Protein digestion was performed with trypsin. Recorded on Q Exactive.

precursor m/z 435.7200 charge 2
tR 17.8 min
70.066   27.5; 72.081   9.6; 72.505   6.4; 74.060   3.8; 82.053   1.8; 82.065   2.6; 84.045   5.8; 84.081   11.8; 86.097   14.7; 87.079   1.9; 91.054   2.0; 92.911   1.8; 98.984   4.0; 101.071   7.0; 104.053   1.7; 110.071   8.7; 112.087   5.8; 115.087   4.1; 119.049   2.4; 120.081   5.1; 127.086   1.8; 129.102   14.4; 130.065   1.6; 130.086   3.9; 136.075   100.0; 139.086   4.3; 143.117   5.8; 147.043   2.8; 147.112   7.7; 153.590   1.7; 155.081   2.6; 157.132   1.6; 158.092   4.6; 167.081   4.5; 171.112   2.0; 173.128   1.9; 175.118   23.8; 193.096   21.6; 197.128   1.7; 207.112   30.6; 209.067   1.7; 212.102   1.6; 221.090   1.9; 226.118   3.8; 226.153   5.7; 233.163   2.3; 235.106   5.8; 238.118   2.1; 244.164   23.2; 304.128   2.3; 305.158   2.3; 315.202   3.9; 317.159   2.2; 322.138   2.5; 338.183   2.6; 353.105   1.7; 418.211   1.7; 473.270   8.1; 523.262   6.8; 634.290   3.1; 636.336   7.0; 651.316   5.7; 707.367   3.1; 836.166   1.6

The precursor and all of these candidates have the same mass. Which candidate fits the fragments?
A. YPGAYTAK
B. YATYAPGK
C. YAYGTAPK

Choice C (YAYGTAPK). Per candidate, the matched b and y ions number 2 for A, 4 for B and 7 for C.

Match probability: 99%
Fragment matches:
70.066: immonium P
74.060: immonium T
84.081: immonium K-17
129.102: y1-18
130.086: y1-17
136.075: immonium Y
147.112: y1
193.096: internal YG-28
207.112: a2
221.090: internal YG
226.153: y2-18
235.106: b2
244.164: y2
304.128: internal YGT-18
315.202: y3
322.138: internal YGT
473.270: y5
636.336: y6
707.367: y7